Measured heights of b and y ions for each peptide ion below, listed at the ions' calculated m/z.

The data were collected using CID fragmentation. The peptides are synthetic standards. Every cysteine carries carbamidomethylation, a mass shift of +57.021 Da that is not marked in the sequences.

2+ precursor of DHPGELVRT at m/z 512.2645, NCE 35
[244.663,0.010] y4^2
[253.093,0.500] b2
[276.167,0.020] y2
[350.146,0.020] b3
[375.235,0.020] y3
[386.222,0.130] y7^2
[452.735,0.070] b8^2
[454.751,0.150] y8^2
[488.319,0.050] y4
[536.210,0.020] b5
[617.362,0.030] y5
[649.294,0.020] b6
[674.383,0.040] y6
[748.362,0.020] b7
[771.436,1.000] y7

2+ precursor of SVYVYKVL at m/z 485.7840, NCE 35
[187.108,0.250] b2
[231.170,0.100] y2
[350.171,0.130] b3
[359.265,0.060] y3
[370.703,0.020] b6^2
[392.734,0.620] y6^2
[420.237,0.060] b7^2
[442.268,0.010] y7^2
[449.239,0.290] b4
[522.329,0.280] y4
[612.303,0.070] b5
[621.397,0.200] y5
[740.398,0.120] b6
[784.460,1.000] y6
[839.466,0.300] b7

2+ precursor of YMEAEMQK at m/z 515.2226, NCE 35
[268.131,0.050] y4^2
[275.171,0.010] y2
[295.111,0.270] b2
[406.212,0.070] y3
[424.154,0.120] b3
[433.691,0.020] y7^2
[495.191,0.060] b4
[535.254,0.090] y4
[606.292,0.240] y5
[624.233,0.040] b5
[735.334,1.000] y6
[755.274,0.030] b6
[866.375,0.080] y7
[883.332,0.070] b7

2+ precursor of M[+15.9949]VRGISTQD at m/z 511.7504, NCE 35
[247.111,0.020] b2
[262.103,0.090] y2
[330.679,0.010] b6^2
[363.151,0.120] y3
[381.202,0.080] b7^2
[403.212,0.120] b3
[445.232,1.000] b8^2
[450.183,0.180] y4
[460.234,0.010] b4
[563.267,0.010] y5
[573.318,0.360] b5
[620.289,0.040] y6
[660.350,0.210] b6
[761.397,0.250] b7
[776.390,0.070] y7
[875.458,0.010] y8
[889.456,0.020] b8

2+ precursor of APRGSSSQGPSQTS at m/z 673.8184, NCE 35
[207.098,0.020] y2
[325.198,0.080] b3
[335.156,0.050] y3
[414.702,0.020] b9^2
[422.188,0.040] y4
[469.252,0.140] b5
[506.744,0.060] b11^2
[519.241,0.350] y5
[556.284,0.120] b6
[570.773,0.580] b12^2
[576.262,0.460] y6
[589.773,0.070] y12^2
[621.297,1.000] b13^2
[638.300,0.260] y13^2
[643.316,0.260] b7
[704.321,0.080] y7
[771.374,0.890] b8
[791.353,0.080] y8
[828.396,0.550] b9
[878.385,0.020] y9
[925.449,0.030] b10
[1012.481,0.140] b11
[1022.439,0.090] y11
[1140.539,0.110] b12
[1178.540,0.030] y12

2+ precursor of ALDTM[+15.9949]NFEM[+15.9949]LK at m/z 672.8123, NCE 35
[260.197,0.092] y2
[300.155,0.092] b3
[401.203,0.092] b4
[407.232,0.287] y3
[472.714,0.103] y7^2
[523.238,0.310] y8^2
[536.275,0.483] y4
[548.238,0.195] b5
[580.752,1.000] y9^2
[637.294,0.184] y10^2
[662.281,0.057] b6
[683.343,0.230] y5
[797.386,0.563] y6
[809.350,0.149] b7
[938.392,0.115] b8
[944.422,0.322] y7
[1045.469,0.368] y8
[1085.428,0.138] b9
[1160.496,0.540] y9
[1198.512,0.253] b10

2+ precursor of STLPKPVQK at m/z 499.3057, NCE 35
[147.113,0.020] y1
[189.087,0.040] b2
[275.171,0.020] y2
[300.197,0.010] y5^2
[302.171,0.010] b3
[348.724,0.310] y6^2
[405.266,0.420] y7^2
[455.790,0.030] y8^2
[471.293,0.180] y4
[527.319,0.020] b5
[599.388,0.040] y5
[696.440,1.000] y6
[723.440,0.020] b7
[809.524,0.060] y7
[851.499,0.050] b8

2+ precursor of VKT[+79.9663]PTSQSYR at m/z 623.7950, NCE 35
[228.171,0.190] b2
[338.182,0.030] y2
[409.185,0.120] b3
[411.691,0.010] b7^2
[419.706,0.020] y7^2
[425.214,0.040] y3
[510.213,0.020] y8^2
[536.739,0.010] b9^2
[553.273,0.090] y4
[574.261,1.000] y9^2
[607.285,0.060] b5
[640.305,0.070] y5
[741.353,0.020] y6
[838.405,0.730] y7
[1019.419,0.080] y8

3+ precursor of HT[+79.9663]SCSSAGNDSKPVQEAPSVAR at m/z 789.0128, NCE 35
[246.156,0.020] y2
[300.677,0.010] y6^2
[319.080,0.070] b2
[327.091,0.020] b5^2
[370.607,0.010] b6^2
[406.112,0.030] b3
[432.257,0.020] y4
[434.636,0.010] b8^2
[478.762,0.020] y9^2
[491.658,0.030] b9^2
[527.288,0.390] y10^2
[529.309,0.290] y5
[549.171,0.020] b10^2
[566.143,0.060] b4
[591.336,0.150] y11^2
[592.687,0.080] b11^2
[600.346,0.350] y6
[634.852,0.940] y12^2
[653.175,0.100] b5
[656.735,0.050] b12^2
[692.365,0.110] y13^2
[705.261,0.140] b13^2
[729.389,0.310] y7
[740.207,0.290] b6
[749.386,0.090] y14^2
[754.795,0.030] b14^2
[777.897,0.180] y15^2
[811.244,0.060] b7
[813.416,0.110] y16^2
[818.825,0.050] b15^2
[857.448,0.480] y8
[868.266,0.040] b8
[883.346,0.090] b16^2
[900.448,0.100] y18^2
[918.865,0.100] b17^2
[956.516,0.060] y9
[967.391,0.070] b18^2
[980.463,0.140] y19^2
[982.308,0.130] b9
[1010.907,0.050] b19^2
[1023.979,0.260] y20^2
[1053.569,1.000] y10
[1060.441,0.080] b20^2
[1095.960,0.050] b21^2
[1097.335,0.240] b10
[1114.486,0.060] y21^2
[1181.664,0.020] y11
[1184.367,0.130] b11
[1268.696,0.050] y12
[1312.462,0.070] b12

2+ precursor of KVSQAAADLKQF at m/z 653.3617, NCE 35
[294.145,0.040] y2
[422.240,0.030] y3
[506.793,0.040] b10^2
[514.298,0.010] b5
[535.324,0.100] y4
[539.780,0.010] y10^2
[570.822,0.220] b11^2
[585.336,0.030] b6
[589.314,1.000] y11^2
[721.388,0.020] y6
[771.400,0.160] b8
[792.425,0.020] y7
[863.462,0.020] y8
[884.484,0.090] b9
[1012.579,0.250] b10
[1078.553,0.040] y10
[1177.621,0.030] y11